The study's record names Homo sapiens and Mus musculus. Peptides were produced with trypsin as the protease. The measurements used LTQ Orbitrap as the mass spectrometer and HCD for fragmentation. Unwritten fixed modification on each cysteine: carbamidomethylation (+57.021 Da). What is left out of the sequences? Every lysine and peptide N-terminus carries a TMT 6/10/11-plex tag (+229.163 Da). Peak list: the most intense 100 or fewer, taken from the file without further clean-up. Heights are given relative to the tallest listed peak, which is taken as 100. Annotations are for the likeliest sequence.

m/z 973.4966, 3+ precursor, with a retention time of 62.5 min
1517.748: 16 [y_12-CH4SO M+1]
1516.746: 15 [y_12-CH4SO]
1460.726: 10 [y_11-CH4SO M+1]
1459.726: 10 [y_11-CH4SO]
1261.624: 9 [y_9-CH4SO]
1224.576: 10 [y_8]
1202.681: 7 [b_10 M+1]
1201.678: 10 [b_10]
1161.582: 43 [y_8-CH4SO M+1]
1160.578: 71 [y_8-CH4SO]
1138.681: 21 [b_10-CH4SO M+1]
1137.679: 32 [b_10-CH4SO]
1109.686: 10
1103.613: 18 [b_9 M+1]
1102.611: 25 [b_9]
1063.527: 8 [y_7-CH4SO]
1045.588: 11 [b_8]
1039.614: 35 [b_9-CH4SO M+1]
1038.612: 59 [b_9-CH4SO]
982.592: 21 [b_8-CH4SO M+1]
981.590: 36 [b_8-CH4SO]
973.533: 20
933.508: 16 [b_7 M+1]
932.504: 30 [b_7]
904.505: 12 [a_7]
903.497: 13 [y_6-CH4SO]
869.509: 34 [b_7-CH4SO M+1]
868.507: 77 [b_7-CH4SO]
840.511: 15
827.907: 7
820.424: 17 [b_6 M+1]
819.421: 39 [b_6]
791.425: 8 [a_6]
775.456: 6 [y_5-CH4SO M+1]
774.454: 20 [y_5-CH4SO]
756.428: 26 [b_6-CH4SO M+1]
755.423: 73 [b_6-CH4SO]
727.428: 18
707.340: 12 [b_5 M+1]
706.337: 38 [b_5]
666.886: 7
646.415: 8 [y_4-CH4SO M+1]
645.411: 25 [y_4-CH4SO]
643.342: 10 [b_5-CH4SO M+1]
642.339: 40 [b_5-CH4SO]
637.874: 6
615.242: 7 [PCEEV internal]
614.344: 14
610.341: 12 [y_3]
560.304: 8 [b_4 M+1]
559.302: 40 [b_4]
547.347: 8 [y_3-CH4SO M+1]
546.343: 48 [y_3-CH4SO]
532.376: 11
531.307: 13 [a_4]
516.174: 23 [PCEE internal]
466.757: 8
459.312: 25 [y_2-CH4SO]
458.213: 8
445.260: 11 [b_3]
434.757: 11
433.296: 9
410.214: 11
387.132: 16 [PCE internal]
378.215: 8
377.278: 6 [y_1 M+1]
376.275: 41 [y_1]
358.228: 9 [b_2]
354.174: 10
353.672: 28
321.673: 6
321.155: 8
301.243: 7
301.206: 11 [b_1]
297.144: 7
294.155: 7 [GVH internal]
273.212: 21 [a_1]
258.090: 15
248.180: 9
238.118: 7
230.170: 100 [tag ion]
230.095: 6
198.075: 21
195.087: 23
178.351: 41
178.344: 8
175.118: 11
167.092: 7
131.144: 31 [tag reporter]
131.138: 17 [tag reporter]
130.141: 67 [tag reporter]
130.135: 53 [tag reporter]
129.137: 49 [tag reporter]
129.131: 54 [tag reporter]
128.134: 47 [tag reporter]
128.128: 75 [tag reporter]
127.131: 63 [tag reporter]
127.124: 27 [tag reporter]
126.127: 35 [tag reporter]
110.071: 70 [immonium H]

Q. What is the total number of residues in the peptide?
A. Residues: 23.

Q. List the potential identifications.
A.
1. AGSNM[Oxidation]LLIGVHGPTTPCEEVSM[Oxidation]K [near certain]